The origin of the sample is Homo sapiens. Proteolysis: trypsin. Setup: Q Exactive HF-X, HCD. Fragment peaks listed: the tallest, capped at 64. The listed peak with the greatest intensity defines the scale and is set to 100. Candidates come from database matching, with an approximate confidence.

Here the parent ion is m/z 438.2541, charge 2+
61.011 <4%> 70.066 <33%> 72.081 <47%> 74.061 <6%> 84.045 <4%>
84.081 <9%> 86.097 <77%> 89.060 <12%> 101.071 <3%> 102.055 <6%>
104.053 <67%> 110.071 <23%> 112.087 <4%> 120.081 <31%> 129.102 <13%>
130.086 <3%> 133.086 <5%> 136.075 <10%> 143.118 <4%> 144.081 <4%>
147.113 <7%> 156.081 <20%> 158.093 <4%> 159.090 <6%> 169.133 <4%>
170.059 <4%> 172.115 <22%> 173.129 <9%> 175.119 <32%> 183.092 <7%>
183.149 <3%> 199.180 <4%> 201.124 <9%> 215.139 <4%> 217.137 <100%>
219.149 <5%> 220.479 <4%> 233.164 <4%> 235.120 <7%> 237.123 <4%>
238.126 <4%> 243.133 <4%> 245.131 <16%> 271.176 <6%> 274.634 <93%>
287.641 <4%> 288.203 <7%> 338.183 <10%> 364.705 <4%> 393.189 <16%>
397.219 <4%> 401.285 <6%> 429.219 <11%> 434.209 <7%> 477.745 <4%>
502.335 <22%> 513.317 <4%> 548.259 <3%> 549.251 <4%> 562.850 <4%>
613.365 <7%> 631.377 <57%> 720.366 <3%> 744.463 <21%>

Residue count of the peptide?
A total of 7 residues.

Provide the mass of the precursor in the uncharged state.
874.494 Da, which is the difference m/z − 1.00728 multiplied by 2.

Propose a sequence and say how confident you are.
1) MLETILR (99%)

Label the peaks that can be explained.
74.06 is imm. T | 84.05 is imm. E-H2O | 86.10 is imm. L/I | 102.06 is imm. E | 104.05 is imm. M | 112.09 is imm. R-NH3 | 158.09 is y1-NH3 | 175.12 is y1 | 215.14 is int(TI) | 217.14 is a2 | 243.13 is int(LE) | 245.13 is b2 | 271.18 is y2-NH3 | 288.20 is y2 | 401.29 is y3 | 502.34 is y4 | 613.37 is y5-H2O | 631.38 is y5 | 744.46 is y6

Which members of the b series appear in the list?
b2.

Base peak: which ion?
m/z 217.137, ion a2, the first 2 residues (ML), charge 1+, minus CO.

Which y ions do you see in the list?
y1, y2, y3, y4, y5 and y6.